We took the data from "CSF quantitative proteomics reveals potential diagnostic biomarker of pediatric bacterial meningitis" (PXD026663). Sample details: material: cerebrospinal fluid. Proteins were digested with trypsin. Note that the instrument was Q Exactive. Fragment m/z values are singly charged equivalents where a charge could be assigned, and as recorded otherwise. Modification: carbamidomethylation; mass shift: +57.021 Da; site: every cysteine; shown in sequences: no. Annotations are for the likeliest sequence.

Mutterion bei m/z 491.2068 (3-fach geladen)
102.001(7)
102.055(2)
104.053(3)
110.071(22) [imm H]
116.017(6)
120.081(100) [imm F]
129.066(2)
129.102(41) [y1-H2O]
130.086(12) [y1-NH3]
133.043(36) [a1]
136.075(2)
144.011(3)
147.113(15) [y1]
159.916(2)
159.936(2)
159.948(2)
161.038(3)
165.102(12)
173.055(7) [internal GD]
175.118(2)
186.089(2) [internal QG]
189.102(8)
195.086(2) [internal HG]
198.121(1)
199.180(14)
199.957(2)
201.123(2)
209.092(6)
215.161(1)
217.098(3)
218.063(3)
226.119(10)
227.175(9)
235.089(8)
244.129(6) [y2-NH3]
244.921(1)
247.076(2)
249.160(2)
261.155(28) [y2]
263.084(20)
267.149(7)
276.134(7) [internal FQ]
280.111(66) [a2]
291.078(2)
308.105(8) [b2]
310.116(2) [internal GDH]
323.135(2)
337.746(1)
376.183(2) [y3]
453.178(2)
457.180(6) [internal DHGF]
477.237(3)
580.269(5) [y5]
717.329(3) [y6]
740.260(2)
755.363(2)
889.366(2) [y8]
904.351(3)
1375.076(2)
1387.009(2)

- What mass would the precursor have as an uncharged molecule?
  First m/z − 1.00728, then × 3: 1470.599 Da.

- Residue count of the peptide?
  Residues: 12.

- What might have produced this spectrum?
  CFFQGDHGFDNK
Probability: 99%

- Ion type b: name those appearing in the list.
  b2.

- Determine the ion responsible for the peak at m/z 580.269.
  The identity of the m/z 580.269 peak is y5: the last 5 residues (GFDNK), charge 1+.

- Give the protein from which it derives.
  Autotaxin (ENPP2, Q13822), residues 469 to 480.

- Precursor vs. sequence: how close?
  That is an error of -0.1 ppm, since the calculated m/z is 491.2068.